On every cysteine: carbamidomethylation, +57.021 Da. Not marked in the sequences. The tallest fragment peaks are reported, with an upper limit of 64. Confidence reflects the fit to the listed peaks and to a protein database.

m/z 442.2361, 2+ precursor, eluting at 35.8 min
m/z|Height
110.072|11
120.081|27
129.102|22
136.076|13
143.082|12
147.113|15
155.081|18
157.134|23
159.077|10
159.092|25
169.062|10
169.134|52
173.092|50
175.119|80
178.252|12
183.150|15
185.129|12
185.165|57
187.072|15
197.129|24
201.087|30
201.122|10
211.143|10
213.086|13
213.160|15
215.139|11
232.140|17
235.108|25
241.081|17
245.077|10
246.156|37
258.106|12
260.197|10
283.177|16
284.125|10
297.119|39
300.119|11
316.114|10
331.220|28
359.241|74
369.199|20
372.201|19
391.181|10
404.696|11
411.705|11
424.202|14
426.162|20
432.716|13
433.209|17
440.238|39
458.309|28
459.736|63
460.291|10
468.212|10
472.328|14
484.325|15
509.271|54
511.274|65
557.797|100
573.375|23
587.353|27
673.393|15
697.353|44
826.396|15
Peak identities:
- 175.119: y1 +R
- 246.156: y2 +A
- 359.241: y3 +L
- 458.309: y4 +V
- 587.353: y5 +E
- 169.062: b2 +(-17.03)-QG
- 297.119: b3 +Q
- 426.162: b4 +E
Candidate: (-17.03)-QGQEVLAR (99%)
Modified residues: cyclisation to pyroglutamate on the N-terminus
Error: +1.9 ppm
Bond coverage: 6 of 7
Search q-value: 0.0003

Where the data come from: Taxonomy: Moorella thermoacetica ATCC 39073. Conditions of this sample: strain: ATCC 39073. Enzymatic digestion was performed using trypsin. Data were collected with HCD fragmentation on Orbitrap Fusion Lumos.